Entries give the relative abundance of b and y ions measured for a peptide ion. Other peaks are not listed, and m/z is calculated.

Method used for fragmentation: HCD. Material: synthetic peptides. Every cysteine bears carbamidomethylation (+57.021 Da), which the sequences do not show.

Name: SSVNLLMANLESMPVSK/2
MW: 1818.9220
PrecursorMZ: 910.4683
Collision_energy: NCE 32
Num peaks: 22
147.113 4 y1
175.071 5 b2
234.145 24 y2
274.140 4 b3
333.213 3 y3
388.183 18 b4
430.266 100 y4
501.267 24 b5
561.307 16 y5
614.351 8 b6
648.339 21 y6
745.391 3 b7
777.381 14 y7
816.428 2 b8
890.465 11 y8
930.471 2 b9
1004.508 21 y9
1043.555 3 b10
1075.545 35 y10
1206.586 49 y11
1319.670 33 y12
1432.754 5 y13

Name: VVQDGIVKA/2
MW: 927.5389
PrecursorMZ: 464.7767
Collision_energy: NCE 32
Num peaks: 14
199.144 50 b2
218.150 43 y2
317.218 32 y3
327.203 6 b3
365.708 5 y7++
415.243 4 y8++
430.302 3 y4
442.230 2 b4
487.324 25 y5
499.251 4 b5
602.351 36 y6
612.335 5 b6
730.409 100 y7
829.478 33 y8

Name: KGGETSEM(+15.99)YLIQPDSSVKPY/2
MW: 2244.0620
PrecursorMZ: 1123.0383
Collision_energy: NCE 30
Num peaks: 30
279.134 93 y2
372.188 9 b4
407.229 84 y3
473.235 8 b5
506.297 5 y4
556.750 12 b10++
560.267 7 b6
593.329 6 y5
613.292 7 b11++
677.321 6 b12++
680.361 23 y6
689.310 17 b7
795.388 5 y7
826.877 2 b15++
836.345 13 b8
870.393 3 b16++
892.441 67 y8
999.409 24 b9
1020.500 20 y9
1030.480 3 y18++
1032.501 7 b19++
1112.493 46 b10
1133.584 15 y10
1225.577 74 b11
1246.668 9 y11
1353.635 100 b12
1409.731 5 y12
1565.715 6 b14
1739.779 3 b16
1838.848 7 b17

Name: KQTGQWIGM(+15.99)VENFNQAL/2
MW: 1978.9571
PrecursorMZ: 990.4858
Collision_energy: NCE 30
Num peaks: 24
132.102 14 y1
203.139 5 y2
257.161 11 b2
331.198 17 y3
358.208 14 b3
415.230 7 b4
445.241 13 y4
523.758 5 b9++
543.289 35 b5
573.292 6 b10++
694.835 11 b12++
706.352 6 y6
729.368 43 b6
768.369 24 b13++
835.394 5 y7
842.452 100 b7
889.420 45 b15++
899.473 12 b8
924.939 15 b16++
1046.509 28 b9
1138.520 6 y10
1145.577 22 b10
1274.620 14 b11
1388.663 9 b12

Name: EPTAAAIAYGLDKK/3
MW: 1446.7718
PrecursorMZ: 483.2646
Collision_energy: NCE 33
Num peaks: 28
138.108 1 y2++
147.113 13 y1
227.103 2 b2
252.163 1 y4++
275.208 51 y2
280.674 4 y5++
362.205 18 y6++
390.235 16 y3
397.724 14 y7++
399.187 1 b4
454.266 25 y8++
470.225 4 b5
489.785 26 y9++
503.319 9 y4
525.303 45 y10++
541.262 13 b6
560.340 69 y5
560.822 23 y11++
611.346 15 y12++
654.346 5 b7
659.872 1 y13++
723.404 67 y6
725.383 3 b8
794.441 100 y7
907.525 24 y8
978.562 14 y9
1049.599 11 y10
1120.636 1 y11

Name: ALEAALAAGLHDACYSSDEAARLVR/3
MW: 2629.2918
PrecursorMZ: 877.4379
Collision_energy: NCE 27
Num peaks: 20
175.119 12 y1
185.128 29 b2
314.171 22 b3
385.208 19 b4
407.748 10 y7++
456.245 41 b5
569.329 15 b6
640.366 16 b7
711.404 6 b8
749.359 31 y13++
806.873 12 y14++
875.402 37 y15++
931.944 17 y16++
960.455 83 y17++
995.974 100 y18++
1031.492 97 y19++
1088.034 55 y20++
1123.553 32 y21++
1159.071 23 y22++
1223.593 43 y23++

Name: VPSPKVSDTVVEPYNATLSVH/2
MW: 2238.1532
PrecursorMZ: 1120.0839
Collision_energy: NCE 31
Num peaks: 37
156.077 100 y1
197.128 11 b2
255.145 28 y2
284.160 9 b3
342.177 43 y3
381.213 2 b4
455.261 20 y4
505.779 2 b10++
509.308 22 b5
556.309 18 y5
608.377 21 b6
619.835 3 b12++
627.346 11 y6
695.409 6 b7
741.389 11 y7
749.893 2 b14++
810.436 23 b8
842.433 11 b16++
892.957 3 b17++
904.452 2 y8
911.483 15 b9
978.507 20 y18++
1001.505 51 y9
1010.552 25 b10
1022.023 5 y19++
1042.549 5 b20++
1070.550 10 y20++
1109.620 23 b11
1130.548 15 y10
1229.616 18 y11
1238.663 49 b12
1328.684 4 y12
1429.732 8 y13
1498.779 3 b14
1544.759 3 y14
1631.791 12 y15
1683.859 3 b16

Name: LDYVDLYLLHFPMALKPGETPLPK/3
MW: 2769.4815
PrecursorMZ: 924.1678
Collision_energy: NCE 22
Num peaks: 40
147.113 4 y1
229.118 12 b2
244.166 45 y2
392.182 34 b3
419.737 6 y8++
454.302 5 y4
483.785 13 y9++
491.250 14 b4
540.327 5 y10++
555.350 11 y5
575.845 3 y11++
606.277 19 b5
689.892 19 y13++
696.864 2 b11++
719.361 20 b6
763.426 33 y14++
831.955 50 y15++
838.467 100 y8
846.429 14 b14++
882.424 17 b7
888.497 35 y16++
902.971 16 b15++
945.039 41 y17++
966.562 6 y9
967.018 14 b16++
995.508 14 b8
1026.571 37 y18++
1079.646 3 y10
1083.113 19 y19++
1108.577 13 b19++
1108.593 13 b9
1140.627 29 y20++
1159.100 3 b20++
1190.161 11 y21++
1245.651 10 b10
1264.169 17 b22++
1271.693 5 y22++
1392.720 9 b11
1691.850 4 b14
1804.934 6 b15

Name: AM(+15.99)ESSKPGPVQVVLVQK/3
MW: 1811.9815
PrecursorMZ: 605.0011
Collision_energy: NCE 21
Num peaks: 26
147.113 3 y1
219.080 29 b2
275.171 2 y2
348.122 10 b3
374.240 1 y3
407.263 2 y7++
435.154 4 b4
451.208 1 b9++
487.324 2 y4
500.742 5 b10++
505.324 2 y9++
564.771 9 b11++
582.361 6 y11++
586.392 7 y5
614.306 6 b12++
646.408 4 y12++
650.281 2 b6
663.840 2 b13++
685.461 7 y6
689.924 11 y13++
720.382 2 b14++
733.440 36 y14++
769.916 2 b15++
797.962 100 y15++
813.519 6 y7
1000.477 2 b10